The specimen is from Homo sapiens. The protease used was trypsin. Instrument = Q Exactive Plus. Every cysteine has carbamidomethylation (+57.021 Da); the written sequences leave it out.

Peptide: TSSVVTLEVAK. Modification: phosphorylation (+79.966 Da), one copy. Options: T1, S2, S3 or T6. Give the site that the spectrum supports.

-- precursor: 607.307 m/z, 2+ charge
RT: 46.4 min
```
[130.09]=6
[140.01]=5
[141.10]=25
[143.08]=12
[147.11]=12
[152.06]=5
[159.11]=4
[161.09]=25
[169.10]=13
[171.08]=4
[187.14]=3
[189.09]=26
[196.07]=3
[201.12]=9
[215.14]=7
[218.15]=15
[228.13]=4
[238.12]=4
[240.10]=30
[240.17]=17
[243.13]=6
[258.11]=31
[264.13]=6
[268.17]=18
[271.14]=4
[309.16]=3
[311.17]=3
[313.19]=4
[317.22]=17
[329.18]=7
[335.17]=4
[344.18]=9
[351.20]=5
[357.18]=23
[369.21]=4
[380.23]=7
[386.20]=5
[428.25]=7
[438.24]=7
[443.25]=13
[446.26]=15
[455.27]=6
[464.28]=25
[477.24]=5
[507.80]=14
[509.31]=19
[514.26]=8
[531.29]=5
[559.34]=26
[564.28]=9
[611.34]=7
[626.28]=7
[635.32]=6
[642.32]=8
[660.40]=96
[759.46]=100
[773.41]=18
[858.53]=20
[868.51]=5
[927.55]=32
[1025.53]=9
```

The signal assigned to b2 at 189.09 and y9 at 1025.53 is compatible with S3 and not with S2. On the basis of b2 at 189.09 and y9 at 1025.53, the site that fits is S3, not T1. ion(s): y7²⁺ at 380.23, y7 at 759.46 and y8 at 858.53 | fits: S3 | does not fit: T6. So it is S3: TSS(ph)VVTLEVAK.

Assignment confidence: high
Peaks accounted for: {"y7": 759.46, "y9-H3PO4": 927.55, "b3-H3PO4": 258.11, "b2": 189.09, "y5": 559.34, "a2": 161.09, "y9-H3PO4²⁺": 464.28, "b4-H3PO4": 357.18, "y8": 858.53, "y3": 317.22, "y4": 446.26, "y2": 218.15, "y10-H3PO4²⁺": 507.80, "int(VTLE)": 443.25, "y1": 147.11, "int(TLE)": 344.18, "y9": 1025.53, "y2-NH3": 201.12, "y7²⁺": 380.23, "int(TL)": 215.14, "y4-H2O": 428.25, "y1-NH3": 130.09, "int(LE)": 243.13, "b2-H2O": 171.08, "int(TL-CO)": 187.14}